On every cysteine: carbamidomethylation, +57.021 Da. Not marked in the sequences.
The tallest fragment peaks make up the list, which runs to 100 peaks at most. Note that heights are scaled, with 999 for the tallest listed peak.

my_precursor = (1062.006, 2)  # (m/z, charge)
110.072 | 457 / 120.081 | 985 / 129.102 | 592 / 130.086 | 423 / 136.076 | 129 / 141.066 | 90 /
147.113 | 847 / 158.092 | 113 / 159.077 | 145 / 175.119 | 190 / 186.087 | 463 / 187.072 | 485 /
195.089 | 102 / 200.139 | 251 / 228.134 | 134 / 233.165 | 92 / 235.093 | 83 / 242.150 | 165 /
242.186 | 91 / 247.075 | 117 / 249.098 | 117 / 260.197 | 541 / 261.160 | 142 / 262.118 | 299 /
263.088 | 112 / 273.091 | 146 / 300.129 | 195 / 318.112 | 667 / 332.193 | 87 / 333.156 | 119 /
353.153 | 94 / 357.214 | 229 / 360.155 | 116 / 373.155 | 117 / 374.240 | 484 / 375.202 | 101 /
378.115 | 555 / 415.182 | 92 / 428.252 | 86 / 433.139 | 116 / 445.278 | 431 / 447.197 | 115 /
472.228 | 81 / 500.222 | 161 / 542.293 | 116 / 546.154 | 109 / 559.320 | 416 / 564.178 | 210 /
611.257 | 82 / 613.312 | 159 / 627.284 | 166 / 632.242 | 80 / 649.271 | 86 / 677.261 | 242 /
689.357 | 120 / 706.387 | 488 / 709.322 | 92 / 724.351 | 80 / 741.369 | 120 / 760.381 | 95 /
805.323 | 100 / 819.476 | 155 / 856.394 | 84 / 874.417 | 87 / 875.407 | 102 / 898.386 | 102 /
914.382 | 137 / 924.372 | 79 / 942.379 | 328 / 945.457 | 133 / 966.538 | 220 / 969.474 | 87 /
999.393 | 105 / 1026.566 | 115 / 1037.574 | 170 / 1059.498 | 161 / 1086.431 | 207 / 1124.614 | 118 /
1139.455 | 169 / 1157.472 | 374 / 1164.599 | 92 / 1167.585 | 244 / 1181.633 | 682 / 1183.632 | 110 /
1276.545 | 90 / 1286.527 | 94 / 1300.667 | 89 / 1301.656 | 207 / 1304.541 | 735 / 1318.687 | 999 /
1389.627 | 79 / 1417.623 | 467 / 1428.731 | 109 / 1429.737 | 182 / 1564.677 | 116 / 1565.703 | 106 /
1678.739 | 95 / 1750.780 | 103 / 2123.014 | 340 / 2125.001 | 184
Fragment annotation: y1+ +K 147.113 | y2+ +I 260.197 | y3+ +N 374.240 | y4+ +A 445.278 | y5+ +N 559.320 | y6+ +F 706.387 | y7+ +L 819.476 | y8+ +F 966.538 | y9+ +A 1037.574 | y10+ +S 1124.614 | y11+ +G 1181.633 | y12+ +H 1318.687 | b2+ +GE 187.072 | b3+ +M 318.112 | b5+ +MD 564.178 | b6+ +L 677.261 | b7+ +Q 805.323 | b8+ +H 942.379 | b9+ +G 999.393 | b10+ +S 1086.431 | b11+ +A 1157.472 | b12+ +F 1304.541 | b13+ +L 1417.623 | b13++ 709.322 | b14+ +F 1564.677 | b15+ +N 1678.739 | y1-H2O+ 129.102 | y1-NH3+ 130.086 | y2-H2O+ 242.186 | y3-NH3+ 357.214 | y4-NH3+ 428.252 | y5-NH3+ 542.293 | y6-NH3+ 689.357 | y11-NH3+ 1164.599 | y12-H2O+ 1300.667 | y12-NH3+ 1301.656 | y13-H2O+ 1428.731 | y13-NH3+ 1429.737 | b8-H2O+ 924.372 | b11-H2O+ 1139.455 | b12-H2O+ 1286.527 | a2+ 159.077 | a6+ 649.271 | a8+ 914.382 | a12+ 1276.545 | a13+ 1389.627 | precursor+ 2123.014 | internal NA-CO 158.092 | internal NA 186.087 | internal HG 195.089 | internal NI-CO 200.139 | internal NI 228.134 | internal FL-CO 233.165 | internal MM-CO 235.093 | internal LQ 242.150 | internal MD 247.075 | internal FL 261.160 | internal FN 262.118 | internal MM 263.088 | internal NAN 300.129 | internal AFL 332.193 | internal FNA 333.156 | internal HGSA 353.153 | internal MDL 360.155 | internal LFN 375.202 | internal MMD 378.115 | internal FNAN 447.197 | imm H 110.072 | imm F 120.081 | b14+ isotope 1565.703
Candidate peptides:
  GEMMDLQHGSAFLFNANIK (99%)
PTMs: none; Matched intensity: 83%; Cleavages seen: 16 of 18; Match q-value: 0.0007; Source protein: L-lactate dehydrogenase (LOC118272480, A0A9R0EMB6); Observed mass: 2121.997 Da; Order not fixed by the main ion series: G1-E2, M4-D5

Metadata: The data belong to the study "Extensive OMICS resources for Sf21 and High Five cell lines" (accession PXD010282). Species in the dataset: Spodoptera frugiperda and Trichoplusia ni. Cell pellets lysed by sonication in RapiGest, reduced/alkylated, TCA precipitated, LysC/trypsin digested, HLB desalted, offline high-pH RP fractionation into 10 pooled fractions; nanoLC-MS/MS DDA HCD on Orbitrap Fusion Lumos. The sample: strain: Sf21; material: cells; extract: tryptic peptides, high pH reversed-phase prefractionated; method: MaxQuant Andromeda peak list, HCD FTMS. Protein digestion was performed with trypsin. These are deconvoluted peaks, so an ion of higher charge, the precursor included, can appear at its 1+ m/z.